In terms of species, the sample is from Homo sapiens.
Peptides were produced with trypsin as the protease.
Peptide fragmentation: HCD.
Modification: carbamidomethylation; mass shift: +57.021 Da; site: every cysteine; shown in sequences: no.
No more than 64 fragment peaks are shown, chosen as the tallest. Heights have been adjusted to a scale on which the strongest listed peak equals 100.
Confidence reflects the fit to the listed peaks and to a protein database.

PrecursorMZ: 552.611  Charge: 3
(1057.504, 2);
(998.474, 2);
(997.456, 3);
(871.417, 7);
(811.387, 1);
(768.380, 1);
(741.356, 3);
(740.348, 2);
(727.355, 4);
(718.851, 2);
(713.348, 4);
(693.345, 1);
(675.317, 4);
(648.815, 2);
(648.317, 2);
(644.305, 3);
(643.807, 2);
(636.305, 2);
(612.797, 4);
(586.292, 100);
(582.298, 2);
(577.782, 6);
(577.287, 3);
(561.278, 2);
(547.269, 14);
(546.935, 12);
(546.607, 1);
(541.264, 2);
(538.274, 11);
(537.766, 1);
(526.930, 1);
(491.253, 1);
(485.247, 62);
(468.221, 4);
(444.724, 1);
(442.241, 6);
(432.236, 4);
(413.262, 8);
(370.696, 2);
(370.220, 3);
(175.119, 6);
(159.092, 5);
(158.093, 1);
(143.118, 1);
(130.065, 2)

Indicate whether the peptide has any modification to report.
Yes, the peptide is modified: carbamylation on the N-terminus.

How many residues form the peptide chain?
Length: 13 residues.

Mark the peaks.
y1 +R 175.119; y3 +AW 432.236; y4 +E 561.278; y5 +N 675.317; y7^2 +GR 444.724; y8^2 +W 537.766; y9^2 +P 586.292; y10^2 +D 643.807; b3 +(carb)-GLR 370.220; b4 +D 485.247; b5 +P 582.298; b6 +W 768.380; b8^2 +GR 491.253; b10^2 +NE 612.797; b11^2 +A 648.317; b12^2 +W 741.356; y1-17 158.093; y7-17 871.417; y8-17 1057.504; y9-18^2 577.287; y9-17^2 577.782; y11-17^2 713.348; b4-17 468.221; parent-18^3 546.607; parent-17^3 546.935; internal PWGRNE 740.348; imm(W) 159.092; parent-17^3+i 547.269; y10^2+i 644.305; b11^2+i 648.815

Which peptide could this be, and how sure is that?
1) (carb)-GLRDPWGRNEAWR 99%

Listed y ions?
y1, y3, y4, y5, y7, y8, y9 and y10.

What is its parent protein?
NADH dehydrogenase [ubiquinone] 1 beta subcomplex subunit 3 (NDUFB3, O43676), residues 40 to 52.

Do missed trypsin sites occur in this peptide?
2 altogether: after R3 and R8.